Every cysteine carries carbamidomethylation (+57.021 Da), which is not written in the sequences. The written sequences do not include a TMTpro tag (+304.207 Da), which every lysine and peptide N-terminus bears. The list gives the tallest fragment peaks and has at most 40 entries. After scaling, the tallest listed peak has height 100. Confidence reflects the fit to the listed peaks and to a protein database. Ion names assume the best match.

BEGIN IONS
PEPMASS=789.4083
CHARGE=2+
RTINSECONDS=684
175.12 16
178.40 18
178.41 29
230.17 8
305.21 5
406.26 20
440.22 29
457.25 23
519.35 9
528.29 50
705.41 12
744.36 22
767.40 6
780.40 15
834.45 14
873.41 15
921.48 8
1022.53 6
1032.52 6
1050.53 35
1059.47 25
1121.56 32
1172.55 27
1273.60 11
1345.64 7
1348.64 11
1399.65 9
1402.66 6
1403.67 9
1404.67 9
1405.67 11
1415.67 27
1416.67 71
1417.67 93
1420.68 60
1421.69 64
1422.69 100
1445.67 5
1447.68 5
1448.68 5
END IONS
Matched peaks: 175.12 y1 +R, 457.25 y4 +PGQ, 528.29 y5 +A, 744.36 y7 +SE, 873.41 y8 +E, 1059.47 y10 +GE, 1172.55 y11 +L, 406.26 b1 +T, 519.35 b2 +L, 705.41 b4 +GE, 834.45 b5 +E, 921.48 b6 +S, 1050.53 b7 +E, 1121.56 b8 +A, 440.22 y4-NH3, 1032.52 b7-H2O, 1022.53 a7, 780.40 precursor-H2O(2+), 305.21 tag ion
Candidates:
- TLGEESEAPGQR | high
Chemical formula: C59[13C]7H109N17[15N]2O25; Calculated monoisotopic mass: 1576.8018 Da; Intensity explained: 40%; Cleavages seen: 8 of 11; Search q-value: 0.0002; Precursor neutral mass: 1576.802 Da; Residues whose order the peaks leave open: G3-E4, P9-Q11

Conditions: Taxon: Homo sapiens. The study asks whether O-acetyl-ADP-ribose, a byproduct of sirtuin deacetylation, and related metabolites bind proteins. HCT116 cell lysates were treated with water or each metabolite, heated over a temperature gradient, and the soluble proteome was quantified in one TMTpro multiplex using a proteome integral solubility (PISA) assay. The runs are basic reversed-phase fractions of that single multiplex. Recorded for this sample: strain: HCT116; material: cell lysate; extract: soluble fraction after 48-58 °C heat gradient; multiplexed treatments: water control, O-acetyl-ADP-ribose, ADP-ribose, nicotinamide, NAD, AMP (1 mM each). Digestion enzyme: trypsin. Instrument and fragmentation method: Orbitrap Fusion Lumos, HCD.